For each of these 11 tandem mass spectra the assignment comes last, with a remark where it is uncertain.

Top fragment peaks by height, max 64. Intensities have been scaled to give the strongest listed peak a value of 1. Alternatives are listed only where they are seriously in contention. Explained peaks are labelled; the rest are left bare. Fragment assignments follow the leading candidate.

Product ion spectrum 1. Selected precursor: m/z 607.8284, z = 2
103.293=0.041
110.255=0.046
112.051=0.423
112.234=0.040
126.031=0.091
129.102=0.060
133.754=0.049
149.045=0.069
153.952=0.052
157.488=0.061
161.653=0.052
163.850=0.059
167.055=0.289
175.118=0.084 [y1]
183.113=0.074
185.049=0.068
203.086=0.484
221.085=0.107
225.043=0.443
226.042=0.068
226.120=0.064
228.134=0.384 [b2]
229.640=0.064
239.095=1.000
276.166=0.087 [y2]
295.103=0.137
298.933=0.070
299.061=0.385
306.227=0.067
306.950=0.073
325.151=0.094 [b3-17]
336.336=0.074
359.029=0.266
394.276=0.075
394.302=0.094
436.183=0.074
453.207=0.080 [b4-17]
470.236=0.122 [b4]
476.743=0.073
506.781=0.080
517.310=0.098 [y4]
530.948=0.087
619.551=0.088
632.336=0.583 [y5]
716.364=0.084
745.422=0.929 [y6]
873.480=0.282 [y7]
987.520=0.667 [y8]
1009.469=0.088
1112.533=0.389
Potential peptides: {"LNNQIDQLTR": "99%"}
Calculated mass: 1213.6415 Da
Backbone bonds with an ion: 7 of 9
Precursor neutral mass: 1213.642 Da

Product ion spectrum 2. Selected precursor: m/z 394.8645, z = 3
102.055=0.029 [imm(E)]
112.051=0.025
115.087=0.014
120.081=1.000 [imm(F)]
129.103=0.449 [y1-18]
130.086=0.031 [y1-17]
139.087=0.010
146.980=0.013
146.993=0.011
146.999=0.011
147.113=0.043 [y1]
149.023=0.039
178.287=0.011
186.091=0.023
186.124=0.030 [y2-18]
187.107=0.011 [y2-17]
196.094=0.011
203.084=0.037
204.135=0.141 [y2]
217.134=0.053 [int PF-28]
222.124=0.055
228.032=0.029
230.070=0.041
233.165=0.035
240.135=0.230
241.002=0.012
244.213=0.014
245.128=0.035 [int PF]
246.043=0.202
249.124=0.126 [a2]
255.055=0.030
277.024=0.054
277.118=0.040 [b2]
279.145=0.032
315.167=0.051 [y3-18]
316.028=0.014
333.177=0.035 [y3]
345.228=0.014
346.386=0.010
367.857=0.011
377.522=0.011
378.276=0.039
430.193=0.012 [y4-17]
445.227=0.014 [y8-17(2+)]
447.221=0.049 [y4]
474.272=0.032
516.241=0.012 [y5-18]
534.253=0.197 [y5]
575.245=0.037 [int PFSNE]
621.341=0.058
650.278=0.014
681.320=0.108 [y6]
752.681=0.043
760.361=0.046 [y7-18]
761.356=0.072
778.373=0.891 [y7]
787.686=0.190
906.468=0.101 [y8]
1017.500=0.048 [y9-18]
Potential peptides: {"FEKPFSNEGK": "99%"}
Calculated mass: 1181.5717 Da
Backbone bonds with an ion: 8 of 9
Precursor neutral mass: 1181.572 Da

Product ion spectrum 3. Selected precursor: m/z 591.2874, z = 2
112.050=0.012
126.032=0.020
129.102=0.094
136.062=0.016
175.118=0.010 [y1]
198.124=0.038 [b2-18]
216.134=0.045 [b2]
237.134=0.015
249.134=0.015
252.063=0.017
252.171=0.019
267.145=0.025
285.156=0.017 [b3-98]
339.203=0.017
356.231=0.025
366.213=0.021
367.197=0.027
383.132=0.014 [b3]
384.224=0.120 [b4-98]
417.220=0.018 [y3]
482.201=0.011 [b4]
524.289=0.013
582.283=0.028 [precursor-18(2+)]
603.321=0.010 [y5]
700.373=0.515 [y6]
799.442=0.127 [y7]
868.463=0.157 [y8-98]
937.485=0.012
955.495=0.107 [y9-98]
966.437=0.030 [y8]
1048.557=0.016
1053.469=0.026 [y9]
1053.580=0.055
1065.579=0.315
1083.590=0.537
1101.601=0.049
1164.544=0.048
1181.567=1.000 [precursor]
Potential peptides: {"KSS[Phospho]VPSVNQR": "99%"}
Calculated mass: 1180.5602 Da
Backbone bonds with an ion: 7 of 9
Precursor neutral mass: 1180.560 Da

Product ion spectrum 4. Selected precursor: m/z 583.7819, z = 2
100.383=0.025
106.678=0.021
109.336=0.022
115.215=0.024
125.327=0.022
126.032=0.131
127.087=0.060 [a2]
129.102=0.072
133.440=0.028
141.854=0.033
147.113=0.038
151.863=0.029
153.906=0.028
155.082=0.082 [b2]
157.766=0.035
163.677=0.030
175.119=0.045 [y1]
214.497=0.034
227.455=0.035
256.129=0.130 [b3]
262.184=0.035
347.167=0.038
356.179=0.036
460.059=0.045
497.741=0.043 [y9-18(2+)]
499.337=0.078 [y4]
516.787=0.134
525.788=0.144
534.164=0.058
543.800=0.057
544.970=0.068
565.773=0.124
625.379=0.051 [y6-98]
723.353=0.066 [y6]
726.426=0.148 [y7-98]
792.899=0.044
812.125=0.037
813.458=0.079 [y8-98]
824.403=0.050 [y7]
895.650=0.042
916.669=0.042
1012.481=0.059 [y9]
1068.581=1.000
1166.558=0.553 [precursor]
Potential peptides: {"GPTSTGS[Phospho]PVKR": "99%"}
Calculated mass: 1165.5493 Da
Backbone bonds with an ion: 6 of 10
Precursor neutral mass: 1165.549 Da

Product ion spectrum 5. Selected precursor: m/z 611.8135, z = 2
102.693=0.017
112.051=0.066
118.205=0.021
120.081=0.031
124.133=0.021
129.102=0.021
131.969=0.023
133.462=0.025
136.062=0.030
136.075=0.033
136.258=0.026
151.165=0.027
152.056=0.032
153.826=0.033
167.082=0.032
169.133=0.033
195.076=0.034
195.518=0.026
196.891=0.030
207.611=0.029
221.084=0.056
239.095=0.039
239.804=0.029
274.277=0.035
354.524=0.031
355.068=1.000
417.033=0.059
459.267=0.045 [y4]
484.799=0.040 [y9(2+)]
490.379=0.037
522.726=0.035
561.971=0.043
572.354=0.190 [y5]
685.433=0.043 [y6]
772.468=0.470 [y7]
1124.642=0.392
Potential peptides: {"SS[Phospho]PVSLLNIGR": "70%", "S[Phospho]SPVSLLNIGR": "25%"}
Precursor neutral mass: 1221.612 Da

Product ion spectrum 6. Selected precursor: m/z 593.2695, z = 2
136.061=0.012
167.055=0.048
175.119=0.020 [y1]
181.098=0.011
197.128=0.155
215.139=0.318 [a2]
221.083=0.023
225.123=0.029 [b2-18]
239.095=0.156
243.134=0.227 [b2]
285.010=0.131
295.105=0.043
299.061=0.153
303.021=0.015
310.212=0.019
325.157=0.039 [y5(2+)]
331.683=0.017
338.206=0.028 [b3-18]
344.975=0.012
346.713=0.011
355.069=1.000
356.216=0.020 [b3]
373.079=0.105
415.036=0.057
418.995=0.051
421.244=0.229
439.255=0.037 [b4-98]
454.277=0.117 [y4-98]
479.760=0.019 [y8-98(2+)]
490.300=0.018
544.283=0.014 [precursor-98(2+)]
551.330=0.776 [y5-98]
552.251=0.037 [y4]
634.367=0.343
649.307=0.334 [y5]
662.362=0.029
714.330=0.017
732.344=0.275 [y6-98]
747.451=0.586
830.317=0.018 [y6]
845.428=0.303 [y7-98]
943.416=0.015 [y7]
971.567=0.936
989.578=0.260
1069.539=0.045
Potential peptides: {"EIIT[Phospho]PPLS[Phospho]R": "99%"}
Calculated mass: 1184.5244 Da
Backbone bonds with an ion: 5 of 8
Precursor neutral mass: 1184.524 Da

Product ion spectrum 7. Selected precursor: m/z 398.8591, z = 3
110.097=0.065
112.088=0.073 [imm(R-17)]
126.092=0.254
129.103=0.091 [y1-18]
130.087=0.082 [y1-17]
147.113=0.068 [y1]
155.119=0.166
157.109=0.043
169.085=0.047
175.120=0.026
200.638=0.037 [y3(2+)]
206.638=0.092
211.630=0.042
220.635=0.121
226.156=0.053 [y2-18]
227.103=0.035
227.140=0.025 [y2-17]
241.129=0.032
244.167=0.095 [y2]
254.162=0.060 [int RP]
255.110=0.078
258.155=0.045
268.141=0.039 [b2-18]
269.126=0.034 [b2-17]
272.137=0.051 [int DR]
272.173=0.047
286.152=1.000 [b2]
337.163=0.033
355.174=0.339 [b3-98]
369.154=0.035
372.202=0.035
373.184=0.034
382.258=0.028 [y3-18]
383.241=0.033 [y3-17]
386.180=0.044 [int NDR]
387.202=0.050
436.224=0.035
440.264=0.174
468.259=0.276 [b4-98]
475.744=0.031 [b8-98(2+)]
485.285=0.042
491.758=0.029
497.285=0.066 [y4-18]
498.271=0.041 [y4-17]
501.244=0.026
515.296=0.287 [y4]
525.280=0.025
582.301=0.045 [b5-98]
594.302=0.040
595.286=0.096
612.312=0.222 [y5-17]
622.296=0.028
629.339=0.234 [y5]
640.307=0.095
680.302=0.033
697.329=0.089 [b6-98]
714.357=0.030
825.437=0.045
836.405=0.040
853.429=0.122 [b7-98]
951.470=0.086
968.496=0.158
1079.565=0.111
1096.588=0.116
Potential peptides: {"RES[Phospho]LNDRPK": "99%"}
Calculated mass: 1193.5554 Da
Backbone bonds with an ion: 6 of 8
Precursor neutral mass: 1193.555 Da

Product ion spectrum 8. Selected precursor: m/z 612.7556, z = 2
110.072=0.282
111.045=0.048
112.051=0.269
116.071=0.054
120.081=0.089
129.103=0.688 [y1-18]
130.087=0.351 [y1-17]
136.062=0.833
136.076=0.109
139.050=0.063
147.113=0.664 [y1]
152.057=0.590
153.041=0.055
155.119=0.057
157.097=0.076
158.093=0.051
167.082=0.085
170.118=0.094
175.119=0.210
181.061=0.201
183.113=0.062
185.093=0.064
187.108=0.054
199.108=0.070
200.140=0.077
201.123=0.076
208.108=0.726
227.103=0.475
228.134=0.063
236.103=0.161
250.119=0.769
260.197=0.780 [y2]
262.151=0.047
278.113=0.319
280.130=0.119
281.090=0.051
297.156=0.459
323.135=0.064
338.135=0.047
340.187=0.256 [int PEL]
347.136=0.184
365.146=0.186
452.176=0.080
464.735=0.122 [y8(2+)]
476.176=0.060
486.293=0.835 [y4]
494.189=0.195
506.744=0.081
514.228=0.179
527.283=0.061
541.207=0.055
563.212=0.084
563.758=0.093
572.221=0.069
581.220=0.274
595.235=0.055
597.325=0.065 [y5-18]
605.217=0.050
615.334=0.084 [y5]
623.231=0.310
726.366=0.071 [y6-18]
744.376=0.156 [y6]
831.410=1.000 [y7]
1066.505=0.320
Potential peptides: {"[Acetyl]-SS[Phospho]PSEEPELK": "75%", "[Acetyl]-S[Phospho]SPSEEPELK": "20%"}
Precursor neutral mass: 1223.497 Da

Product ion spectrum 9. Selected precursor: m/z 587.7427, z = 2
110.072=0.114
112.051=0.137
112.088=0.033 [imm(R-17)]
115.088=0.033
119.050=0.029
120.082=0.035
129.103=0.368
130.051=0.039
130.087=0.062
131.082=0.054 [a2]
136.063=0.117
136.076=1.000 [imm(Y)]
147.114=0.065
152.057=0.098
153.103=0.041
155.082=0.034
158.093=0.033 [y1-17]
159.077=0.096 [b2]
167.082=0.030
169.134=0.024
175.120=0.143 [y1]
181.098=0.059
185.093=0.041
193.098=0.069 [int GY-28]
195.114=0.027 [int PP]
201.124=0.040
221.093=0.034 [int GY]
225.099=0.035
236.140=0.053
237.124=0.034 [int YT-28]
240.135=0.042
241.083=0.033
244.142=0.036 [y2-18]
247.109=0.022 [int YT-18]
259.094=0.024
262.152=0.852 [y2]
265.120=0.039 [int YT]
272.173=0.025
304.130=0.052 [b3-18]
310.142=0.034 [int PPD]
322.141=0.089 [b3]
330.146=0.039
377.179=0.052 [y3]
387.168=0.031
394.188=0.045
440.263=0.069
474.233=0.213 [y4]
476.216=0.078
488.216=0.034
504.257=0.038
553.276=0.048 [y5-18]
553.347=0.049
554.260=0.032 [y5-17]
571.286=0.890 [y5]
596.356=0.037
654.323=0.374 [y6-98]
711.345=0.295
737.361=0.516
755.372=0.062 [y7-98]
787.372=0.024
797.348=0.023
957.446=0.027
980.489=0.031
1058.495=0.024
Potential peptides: {"TGYTT[Phospho]PPDSR": "95%"}
Calculated mass: 1173.4703 Da
Backbone bonds with an ion: 7 of 9
Precursor neutral mass: 1173.471 Da

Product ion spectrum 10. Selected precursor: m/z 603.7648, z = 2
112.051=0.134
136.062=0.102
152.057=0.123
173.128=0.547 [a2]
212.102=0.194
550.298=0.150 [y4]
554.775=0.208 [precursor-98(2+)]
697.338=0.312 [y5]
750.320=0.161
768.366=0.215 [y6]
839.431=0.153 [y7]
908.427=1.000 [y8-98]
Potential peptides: {"SLS[Phospho]AAM[Oxidation]VFER": "90%", "S[Phospho]LSAAM[Oxidation]VFER": "5%"}
Calculated mass: 1205.5152 Da
Backbone bonds with an ion: 4 of 9
Precursor neutral mass: 1205.515 Da

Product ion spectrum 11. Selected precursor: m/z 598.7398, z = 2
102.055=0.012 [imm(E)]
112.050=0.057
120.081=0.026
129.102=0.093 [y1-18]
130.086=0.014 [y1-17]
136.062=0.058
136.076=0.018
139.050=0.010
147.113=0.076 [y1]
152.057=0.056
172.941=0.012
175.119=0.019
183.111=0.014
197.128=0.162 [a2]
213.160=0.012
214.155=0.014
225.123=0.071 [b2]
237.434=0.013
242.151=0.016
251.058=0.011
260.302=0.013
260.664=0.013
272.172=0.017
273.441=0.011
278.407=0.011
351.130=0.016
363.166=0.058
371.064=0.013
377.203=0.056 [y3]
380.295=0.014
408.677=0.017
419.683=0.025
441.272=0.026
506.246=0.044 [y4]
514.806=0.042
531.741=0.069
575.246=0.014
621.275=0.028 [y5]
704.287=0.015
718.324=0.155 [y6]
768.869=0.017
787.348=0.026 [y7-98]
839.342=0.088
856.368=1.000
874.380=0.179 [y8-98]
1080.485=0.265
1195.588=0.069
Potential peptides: {"[Gln->pyro-Glu]-QLSS[Phospho]PDETEK": "95%", "[Gln->pyro-Glu]-QLS[Phospho]SPDETEK": "5%"}
Calculated mass: 1195.4646 Da
Backbone bonds with an ion: 6 of 9
Precursor neutral mass: 1195.465 Da

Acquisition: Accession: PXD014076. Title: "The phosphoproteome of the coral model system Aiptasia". The biological material was derived from Exaiptasia diaphana. Experimental condition: material: whole anemones; extract: TiO2 phosphopeptide enrichment after high pH fractionation. Digested with trypsin. Processing: isotope clusters collapsed and converted to charge 1; other peaks left as measured.